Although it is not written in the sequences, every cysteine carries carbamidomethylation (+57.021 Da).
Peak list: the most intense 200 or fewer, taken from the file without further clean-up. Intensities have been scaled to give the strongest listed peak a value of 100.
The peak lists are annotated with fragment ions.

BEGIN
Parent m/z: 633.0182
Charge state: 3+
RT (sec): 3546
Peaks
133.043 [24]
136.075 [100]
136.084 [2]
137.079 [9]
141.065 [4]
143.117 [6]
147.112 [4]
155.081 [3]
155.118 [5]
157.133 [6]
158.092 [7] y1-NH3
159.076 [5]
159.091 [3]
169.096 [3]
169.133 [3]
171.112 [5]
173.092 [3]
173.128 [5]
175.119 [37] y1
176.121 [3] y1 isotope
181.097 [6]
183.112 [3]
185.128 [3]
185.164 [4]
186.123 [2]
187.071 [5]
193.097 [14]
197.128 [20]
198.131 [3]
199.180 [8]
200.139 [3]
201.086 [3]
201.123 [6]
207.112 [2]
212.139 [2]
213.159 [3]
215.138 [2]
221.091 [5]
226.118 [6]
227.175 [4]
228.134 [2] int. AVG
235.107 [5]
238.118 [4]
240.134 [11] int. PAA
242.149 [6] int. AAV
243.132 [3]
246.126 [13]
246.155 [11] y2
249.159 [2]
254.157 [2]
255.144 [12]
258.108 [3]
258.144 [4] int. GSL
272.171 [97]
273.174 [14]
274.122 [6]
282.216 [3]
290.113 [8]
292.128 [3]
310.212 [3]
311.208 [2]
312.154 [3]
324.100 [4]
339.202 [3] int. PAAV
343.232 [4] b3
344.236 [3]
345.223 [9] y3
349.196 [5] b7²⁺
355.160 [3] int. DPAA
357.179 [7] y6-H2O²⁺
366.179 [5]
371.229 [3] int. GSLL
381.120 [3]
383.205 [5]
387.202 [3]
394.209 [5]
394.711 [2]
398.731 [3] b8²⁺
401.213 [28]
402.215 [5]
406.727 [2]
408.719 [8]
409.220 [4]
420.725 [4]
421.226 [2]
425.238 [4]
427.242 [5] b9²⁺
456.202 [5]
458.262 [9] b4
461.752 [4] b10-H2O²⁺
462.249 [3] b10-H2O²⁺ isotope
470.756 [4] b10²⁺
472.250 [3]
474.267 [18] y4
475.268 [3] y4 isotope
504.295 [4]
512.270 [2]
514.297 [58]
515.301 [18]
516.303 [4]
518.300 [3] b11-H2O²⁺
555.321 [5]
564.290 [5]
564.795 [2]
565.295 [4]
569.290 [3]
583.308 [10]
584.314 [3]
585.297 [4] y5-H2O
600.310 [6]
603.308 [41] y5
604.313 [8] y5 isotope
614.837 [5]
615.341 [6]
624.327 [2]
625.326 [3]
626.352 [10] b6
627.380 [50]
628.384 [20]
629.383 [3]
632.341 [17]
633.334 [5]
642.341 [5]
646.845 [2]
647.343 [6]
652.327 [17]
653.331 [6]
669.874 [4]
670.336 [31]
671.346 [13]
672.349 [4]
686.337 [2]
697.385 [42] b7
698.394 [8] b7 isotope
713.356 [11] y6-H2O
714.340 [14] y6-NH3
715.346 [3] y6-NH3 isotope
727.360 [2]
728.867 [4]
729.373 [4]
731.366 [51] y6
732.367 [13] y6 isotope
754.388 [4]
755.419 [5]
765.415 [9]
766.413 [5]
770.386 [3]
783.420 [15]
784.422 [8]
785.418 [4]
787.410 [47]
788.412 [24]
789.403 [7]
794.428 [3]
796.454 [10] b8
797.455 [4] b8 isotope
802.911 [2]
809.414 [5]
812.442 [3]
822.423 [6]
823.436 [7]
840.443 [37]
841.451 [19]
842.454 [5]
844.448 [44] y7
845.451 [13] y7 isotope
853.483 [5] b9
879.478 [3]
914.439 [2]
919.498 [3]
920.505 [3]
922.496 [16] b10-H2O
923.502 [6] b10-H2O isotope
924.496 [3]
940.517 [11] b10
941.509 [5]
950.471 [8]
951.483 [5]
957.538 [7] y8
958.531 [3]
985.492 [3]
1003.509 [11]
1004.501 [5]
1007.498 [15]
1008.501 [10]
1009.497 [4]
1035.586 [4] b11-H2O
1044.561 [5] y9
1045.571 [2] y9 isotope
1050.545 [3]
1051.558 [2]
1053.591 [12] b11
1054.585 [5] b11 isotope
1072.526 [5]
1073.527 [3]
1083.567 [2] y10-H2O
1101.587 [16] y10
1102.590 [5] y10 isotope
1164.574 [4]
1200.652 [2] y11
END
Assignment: KITDPAAVGSLLQEEVAR (almost certain, 99%)
Matched intensity: 31%; Cleavages seen: 14 of 17; Measured neutral mass: 1896.033 Da

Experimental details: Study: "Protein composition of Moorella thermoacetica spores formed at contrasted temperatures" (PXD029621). Sampled organism(s): Moorella thermoacetica ATCC 39073. The proteins had been digested by trypsin. Instrument: Exactive Plus, HCD.